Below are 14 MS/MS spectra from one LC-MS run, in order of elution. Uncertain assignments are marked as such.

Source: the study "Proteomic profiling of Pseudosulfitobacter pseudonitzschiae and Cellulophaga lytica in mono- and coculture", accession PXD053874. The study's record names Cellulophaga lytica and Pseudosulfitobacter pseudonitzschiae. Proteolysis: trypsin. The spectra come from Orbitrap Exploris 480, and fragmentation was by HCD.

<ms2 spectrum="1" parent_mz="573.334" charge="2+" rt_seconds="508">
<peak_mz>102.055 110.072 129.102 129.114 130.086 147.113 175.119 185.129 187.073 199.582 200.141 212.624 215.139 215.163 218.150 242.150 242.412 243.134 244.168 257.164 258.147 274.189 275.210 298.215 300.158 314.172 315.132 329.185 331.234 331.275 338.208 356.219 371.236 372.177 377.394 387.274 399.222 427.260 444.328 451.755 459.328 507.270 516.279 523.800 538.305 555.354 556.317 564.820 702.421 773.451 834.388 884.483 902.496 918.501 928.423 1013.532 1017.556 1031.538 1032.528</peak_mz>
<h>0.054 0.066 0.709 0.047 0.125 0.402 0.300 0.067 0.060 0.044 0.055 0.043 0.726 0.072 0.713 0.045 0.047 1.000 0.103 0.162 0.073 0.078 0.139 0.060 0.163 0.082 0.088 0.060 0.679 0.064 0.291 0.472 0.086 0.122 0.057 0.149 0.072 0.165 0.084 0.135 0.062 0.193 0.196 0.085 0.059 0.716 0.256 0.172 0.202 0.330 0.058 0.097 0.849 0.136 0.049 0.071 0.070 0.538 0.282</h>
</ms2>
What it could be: no reliable match
Several fragments fit a peptide of similar m/z: IEEANEALKK, charge 2, m/z 572.81; its peaks: y1 at 147.113, b2 at 243.134, y2 at 275.210, b3 at 372.177, y4 at 459.328, y7 at 773.451, y8 at 902.496, y9 at 1031.538

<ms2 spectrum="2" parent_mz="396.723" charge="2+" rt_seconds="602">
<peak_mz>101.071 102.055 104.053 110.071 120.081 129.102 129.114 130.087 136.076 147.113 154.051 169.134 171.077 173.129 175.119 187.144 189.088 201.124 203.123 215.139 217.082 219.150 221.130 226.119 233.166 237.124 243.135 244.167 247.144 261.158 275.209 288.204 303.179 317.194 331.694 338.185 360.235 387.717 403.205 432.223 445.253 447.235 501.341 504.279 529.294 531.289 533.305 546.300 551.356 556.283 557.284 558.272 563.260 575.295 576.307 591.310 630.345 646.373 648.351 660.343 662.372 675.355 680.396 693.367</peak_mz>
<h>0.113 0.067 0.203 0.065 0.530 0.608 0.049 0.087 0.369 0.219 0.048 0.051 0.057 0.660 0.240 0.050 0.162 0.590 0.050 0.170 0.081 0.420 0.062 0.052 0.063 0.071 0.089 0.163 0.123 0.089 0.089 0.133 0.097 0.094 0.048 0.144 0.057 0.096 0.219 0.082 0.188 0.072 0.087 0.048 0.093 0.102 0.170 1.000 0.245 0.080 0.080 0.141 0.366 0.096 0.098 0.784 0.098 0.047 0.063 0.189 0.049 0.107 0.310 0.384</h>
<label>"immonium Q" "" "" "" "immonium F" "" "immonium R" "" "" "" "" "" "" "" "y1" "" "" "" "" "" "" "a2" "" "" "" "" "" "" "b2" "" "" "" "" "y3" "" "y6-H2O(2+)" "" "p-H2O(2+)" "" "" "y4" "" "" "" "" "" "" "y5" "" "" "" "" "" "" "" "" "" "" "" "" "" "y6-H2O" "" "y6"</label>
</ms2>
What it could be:
  VFTQAAR	moderate

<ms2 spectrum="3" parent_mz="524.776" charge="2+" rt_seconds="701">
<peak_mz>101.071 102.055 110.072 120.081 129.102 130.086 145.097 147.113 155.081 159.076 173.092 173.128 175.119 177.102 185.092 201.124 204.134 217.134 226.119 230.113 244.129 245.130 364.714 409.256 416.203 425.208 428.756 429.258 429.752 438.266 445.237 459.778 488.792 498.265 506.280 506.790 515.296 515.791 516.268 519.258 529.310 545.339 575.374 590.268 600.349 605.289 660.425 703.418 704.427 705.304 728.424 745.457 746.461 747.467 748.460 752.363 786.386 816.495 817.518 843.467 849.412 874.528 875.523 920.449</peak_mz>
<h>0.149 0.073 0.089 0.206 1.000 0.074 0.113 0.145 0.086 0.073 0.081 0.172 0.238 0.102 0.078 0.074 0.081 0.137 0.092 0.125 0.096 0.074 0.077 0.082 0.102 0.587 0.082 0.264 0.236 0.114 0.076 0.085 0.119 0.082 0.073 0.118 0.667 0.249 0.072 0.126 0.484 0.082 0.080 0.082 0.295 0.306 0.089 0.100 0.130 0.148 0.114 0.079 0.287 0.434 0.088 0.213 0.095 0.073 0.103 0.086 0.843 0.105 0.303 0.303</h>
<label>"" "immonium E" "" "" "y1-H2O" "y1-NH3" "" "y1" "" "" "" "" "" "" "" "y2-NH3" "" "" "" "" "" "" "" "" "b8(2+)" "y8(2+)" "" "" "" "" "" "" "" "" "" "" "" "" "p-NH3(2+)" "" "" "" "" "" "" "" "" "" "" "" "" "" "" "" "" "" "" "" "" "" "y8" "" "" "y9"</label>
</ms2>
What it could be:
  KAMSNIEGAK	weak
Further peaks fit a co-eluting peptide: GFDKAPSAVR, charge 2, m/z 524.28; its peaks: y1 at 175.119, b5 at 519.258, y5 at 529.310, y6 at 600.349, y8 at 843.467

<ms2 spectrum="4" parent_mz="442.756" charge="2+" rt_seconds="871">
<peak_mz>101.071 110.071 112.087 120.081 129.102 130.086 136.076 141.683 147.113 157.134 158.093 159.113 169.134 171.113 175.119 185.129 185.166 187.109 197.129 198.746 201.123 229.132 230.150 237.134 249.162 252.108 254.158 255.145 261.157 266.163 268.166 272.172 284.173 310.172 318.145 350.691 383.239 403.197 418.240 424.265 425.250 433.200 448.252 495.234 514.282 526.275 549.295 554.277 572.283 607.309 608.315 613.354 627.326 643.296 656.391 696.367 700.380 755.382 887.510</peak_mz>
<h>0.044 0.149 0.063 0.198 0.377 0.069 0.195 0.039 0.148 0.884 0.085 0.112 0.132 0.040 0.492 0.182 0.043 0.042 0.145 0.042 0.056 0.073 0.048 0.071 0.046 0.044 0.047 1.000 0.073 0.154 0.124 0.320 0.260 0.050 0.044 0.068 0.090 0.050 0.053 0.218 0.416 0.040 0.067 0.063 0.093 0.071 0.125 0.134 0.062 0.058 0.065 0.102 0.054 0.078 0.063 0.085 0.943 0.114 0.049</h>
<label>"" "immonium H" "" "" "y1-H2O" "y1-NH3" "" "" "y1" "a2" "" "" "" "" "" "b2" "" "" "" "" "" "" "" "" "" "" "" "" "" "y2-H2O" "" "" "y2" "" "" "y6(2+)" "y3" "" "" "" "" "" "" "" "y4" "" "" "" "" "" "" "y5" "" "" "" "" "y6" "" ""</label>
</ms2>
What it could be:
  AISVMVHK	very strong
Elemental formula: C39H69N11O10S
Explained intensity: 39%
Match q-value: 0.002
Protein: Aminopeptidase (Celly_1041, F0RER5)
Location: 353-360

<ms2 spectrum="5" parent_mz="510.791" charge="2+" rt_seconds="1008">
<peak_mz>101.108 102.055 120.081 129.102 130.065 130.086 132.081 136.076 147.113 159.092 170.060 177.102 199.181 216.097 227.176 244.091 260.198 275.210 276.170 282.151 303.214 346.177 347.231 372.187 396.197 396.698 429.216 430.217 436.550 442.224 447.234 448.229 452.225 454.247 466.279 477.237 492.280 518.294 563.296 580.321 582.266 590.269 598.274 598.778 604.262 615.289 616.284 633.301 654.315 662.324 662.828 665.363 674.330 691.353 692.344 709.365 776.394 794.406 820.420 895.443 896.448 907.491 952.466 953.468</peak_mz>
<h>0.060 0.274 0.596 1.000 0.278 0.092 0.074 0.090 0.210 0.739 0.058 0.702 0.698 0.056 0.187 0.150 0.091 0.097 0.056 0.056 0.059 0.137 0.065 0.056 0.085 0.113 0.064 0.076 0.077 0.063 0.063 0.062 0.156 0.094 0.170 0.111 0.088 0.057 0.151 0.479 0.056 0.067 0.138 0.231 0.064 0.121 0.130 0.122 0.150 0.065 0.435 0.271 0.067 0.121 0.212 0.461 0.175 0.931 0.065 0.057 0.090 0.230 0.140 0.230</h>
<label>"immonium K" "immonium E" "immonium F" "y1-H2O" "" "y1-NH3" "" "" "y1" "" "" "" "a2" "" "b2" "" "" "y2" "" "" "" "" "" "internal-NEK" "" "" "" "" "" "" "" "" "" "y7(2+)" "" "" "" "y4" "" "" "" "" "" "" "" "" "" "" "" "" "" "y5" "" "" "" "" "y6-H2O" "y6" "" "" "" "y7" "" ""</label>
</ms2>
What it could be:
  LIEFNEKK	strong
Elemental formula: C47H77N11O14
Explained intensity: 40%
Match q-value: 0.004
Protein: ATPase, P-type (Transporting), HAD superfamily, subfamily IC (Celly_2047, F0RDV8)
Location: 75-82
Further peaks fit a co-eluting peptide: GFKNEGWENYRK, charge 3, m/z 509.92; its peaks: y2 at 303.214, b4 at 447.234, y3 at 466.279, y4 at 580.321, b6 at 633.301, y5 at 709.365, y6 at 895.443, y7 at 952.466

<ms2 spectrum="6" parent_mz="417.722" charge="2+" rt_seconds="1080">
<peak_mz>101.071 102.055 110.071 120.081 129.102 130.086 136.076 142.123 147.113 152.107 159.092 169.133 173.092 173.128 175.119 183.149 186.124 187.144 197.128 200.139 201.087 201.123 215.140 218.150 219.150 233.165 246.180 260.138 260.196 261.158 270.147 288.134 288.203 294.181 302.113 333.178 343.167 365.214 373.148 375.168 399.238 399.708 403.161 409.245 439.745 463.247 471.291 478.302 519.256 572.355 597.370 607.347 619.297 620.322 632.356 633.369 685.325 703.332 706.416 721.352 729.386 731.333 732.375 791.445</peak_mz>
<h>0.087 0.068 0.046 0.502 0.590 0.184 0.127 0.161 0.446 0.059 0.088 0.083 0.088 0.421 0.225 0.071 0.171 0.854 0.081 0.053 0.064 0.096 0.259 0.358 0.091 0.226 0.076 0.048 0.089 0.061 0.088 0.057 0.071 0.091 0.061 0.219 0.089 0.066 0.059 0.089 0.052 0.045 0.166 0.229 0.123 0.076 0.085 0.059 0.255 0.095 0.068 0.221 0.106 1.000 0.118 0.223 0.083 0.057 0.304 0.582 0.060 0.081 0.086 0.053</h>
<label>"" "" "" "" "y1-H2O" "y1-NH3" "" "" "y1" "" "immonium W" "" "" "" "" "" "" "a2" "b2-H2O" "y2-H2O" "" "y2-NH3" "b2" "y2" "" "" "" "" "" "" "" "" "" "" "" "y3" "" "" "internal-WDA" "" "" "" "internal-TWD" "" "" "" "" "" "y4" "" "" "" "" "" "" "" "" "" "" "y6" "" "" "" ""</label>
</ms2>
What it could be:
  LTTWDAK	weak
  ITTWDAK	weak
Mass alone cannot separate the I and L versions.

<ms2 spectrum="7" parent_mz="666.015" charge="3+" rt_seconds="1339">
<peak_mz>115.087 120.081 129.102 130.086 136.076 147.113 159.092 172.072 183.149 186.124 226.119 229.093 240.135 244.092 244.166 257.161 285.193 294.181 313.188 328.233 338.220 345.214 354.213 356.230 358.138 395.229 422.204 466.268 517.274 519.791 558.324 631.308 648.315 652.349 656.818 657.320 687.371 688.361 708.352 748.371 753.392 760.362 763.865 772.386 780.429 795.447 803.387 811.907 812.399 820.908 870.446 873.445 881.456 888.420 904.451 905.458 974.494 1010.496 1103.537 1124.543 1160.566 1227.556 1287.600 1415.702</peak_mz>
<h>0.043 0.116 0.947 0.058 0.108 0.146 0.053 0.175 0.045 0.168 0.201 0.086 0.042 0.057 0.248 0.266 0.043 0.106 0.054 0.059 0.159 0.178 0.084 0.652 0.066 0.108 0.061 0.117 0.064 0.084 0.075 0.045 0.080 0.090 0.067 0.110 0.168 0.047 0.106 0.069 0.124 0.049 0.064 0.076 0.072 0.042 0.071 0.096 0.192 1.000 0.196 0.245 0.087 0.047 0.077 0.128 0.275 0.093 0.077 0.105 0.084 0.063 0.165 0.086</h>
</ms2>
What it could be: unassigned
Several fragments fit a peptide of similar m/z: NGGETWENVTPK, charge 2, m/z 666.32; its peaks: y1 at 147.113, b2 at 172.072, b3 at 229.093, y2 at 244.166, y3 at 345.214, b4 at 358.138, y5 at 558.324, y6 at 687.371, y7 at 873.445, y8 at 974.494, y9 at 1103.537, y10 at 1160.566

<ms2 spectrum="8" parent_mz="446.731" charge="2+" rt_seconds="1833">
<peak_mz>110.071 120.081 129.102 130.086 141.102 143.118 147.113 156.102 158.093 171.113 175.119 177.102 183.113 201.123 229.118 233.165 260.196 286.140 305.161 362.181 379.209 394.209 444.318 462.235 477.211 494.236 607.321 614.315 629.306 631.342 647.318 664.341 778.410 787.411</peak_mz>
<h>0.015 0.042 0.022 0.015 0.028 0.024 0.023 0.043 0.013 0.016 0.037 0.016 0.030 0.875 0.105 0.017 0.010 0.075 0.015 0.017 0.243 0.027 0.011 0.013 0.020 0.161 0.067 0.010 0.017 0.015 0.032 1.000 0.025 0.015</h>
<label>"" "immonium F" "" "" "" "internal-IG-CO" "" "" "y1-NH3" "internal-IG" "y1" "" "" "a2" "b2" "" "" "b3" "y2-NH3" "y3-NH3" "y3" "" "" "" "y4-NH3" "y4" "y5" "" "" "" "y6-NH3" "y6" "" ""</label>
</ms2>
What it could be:
  DIGLDGFR	strong
Elemental formula: C39H61N11O13
Explained intensity: 89%
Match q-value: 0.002
Protein: Ferredoxin--nitrite reductase (Celly_1972, F0RD93)
Location: 259-266

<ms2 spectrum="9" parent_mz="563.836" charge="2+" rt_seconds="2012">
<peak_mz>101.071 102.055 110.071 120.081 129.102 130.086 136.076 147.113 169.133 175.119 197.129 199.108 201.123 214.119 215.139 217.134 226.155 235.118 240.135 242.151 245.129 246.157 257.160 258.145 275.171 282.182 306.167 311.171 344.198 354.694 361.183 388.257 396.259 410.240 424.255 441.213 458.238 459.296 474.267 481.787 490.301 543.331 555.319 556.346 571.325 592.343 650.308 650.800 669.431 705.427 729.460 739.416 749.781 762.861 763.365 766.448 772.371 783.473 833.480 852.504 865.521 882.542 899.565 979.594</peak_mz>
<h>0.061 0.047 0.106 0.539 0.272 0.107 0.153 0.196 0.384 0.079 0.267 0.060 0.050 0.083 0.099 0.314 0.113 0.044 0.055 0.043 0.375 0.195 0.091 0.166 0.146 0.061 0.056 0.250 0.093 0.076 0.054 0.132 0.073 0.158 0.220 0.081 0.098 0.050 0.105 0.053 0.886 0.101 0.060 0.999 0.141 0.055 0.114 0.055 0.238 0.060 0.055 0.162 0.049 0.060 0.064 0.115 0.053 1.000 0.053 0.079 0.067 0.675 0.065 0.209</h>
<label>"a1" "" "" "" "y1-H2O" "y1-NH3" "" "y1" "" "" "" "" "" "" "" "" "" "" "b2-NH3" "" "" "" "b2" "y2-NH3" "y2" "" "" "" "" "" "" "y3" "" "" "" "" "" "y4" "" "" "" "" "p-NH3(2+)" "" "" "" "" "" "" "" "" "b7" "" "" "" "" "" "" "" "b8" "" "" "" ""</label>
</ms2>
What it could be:
  QKPSINALQK	moderate
  QKSPINALQK	very weak
The order of two neighbouring residues is in doubt.

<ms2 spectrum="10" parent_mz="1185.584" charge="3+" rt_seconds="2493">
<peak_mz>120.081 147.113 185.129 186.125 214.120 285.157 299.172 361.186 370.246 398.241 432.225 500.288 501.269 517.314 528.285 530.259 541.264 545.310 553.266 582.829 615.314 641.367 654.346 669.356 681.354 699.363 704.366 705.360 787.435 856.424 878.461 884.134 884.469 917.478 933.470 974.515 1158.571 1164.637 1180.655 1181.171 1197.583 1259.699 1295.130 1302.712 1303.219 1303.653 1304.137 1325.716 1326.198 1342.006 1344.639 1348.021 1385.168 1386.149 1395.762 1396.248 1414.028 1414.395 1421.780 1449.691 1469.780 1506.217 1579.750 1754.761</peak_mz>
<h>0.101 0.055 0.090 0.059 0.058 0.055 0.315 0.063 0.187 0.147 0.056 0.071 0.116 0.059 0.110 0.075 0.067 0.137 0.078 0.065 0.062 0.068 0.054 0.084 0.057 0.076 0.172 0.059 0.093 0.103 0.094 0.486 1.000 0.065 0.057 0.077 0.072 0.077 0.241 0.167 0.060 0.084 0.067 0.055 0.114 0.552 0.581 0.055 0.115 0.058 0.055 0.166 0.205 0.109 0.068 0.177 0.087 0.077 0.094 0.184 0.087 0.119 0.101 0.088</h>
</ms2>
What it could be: unassigned

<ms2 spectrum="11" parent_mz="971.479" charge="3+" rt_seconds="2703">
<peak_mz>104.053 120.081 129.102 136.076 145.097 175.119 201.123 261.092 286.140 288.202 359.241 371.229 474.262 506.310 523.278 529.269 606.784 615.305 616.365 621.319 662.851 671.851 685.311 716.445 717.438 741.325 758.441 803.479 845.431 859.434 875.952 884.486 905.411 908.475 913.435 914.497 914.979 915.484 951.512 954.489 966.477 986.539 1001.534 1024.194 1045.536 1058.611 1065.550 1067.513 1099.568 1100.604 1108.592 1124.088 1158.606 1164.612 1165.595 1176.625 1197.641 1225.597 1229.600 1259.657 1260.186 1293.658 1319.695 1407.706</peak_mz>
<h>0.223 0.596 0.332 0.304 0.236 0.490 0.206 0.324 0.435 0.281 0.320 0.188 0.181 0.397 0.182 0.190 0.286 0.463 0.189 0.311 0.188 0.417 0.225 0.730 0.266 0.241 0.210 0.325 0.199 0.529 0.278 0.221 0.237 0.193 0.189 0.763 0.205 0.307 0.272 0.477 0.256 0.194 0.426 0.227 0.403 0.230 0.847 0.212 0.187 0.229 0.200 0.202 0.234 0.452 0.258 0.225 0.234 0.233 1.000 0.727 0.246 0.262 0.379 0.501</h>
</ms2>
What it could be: no peptide assigned

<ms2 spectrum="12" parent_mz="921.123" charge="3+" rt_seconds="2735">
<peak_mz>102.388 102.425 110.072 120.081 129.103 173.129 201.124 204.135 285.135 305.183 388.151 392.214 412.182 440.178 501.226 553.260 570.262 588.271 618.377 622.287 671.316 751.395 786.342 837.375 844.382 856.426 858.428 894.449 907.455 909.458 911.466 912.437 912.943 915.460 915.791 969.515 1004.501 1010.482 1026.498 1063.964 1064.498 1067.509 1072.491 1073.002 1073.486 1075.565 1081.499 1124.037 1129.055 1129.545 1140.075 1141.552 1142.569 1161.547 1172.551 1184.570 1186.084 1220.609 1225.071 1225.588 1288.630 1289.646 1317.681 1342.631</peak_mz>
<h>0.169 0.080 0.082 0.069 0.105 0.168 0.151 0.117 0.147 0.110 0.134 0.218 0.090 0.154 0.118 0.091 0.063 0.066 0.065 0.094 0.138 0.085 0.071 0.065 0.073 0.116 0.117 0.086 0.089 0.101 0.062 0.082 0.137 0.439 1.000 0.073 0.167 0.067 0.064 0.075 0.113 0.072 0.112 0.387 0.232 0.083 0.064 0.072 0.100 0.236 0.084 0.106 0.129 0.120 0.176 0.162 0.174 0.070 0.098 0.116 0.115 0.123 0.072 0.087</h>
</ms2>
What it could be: none found

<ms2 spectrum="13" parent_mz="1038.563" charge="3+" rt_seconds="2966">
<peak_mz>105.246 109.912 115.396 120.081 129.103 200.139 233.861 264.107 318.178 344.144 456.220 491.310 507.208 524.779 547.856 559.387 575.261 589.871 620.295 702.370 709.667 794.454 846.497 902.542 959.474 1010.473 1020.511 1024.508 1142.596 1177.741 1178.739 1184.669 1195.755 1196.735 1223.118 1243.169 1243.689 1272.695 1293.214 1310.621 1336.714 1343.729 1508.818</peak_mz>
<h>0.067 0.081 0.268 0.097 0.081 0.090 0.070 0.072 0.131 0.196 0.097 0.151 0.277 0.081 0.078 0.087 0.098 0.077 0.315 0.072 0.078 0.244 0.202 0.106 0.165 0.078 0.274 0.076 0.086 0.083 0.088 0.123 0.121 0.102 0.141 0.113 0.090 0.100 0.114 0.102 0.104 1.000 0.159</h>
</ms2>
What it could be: none found

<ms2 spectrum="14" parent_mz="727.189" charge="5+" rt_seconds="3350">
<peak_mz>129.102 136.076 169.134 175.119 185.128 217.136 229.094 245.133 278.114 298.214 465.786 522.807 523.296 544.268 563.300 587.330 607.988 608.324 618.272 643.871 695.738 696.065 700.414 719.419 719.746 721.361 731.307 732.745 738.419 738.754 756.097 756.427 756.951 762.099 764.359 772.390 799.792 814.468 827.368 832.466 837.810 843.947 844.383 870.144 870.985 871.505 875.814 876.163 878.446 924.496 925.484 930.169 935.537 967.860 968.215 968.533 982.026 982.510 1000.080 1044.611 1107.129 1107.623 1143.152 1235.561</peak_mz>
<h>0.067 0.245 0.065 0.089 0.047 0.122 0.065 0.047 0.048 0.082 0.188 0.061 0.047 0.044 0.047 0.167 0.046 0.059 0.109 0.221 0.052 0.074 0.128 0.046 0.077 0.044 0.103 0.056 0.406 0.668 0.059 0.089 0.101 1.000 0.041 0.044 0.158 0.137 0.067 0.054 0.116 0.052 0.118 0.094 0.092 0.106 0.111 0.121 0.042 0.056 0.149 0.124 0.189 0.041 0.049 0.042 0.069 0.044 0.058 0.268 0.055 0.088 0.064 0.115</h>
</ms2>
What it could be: unknown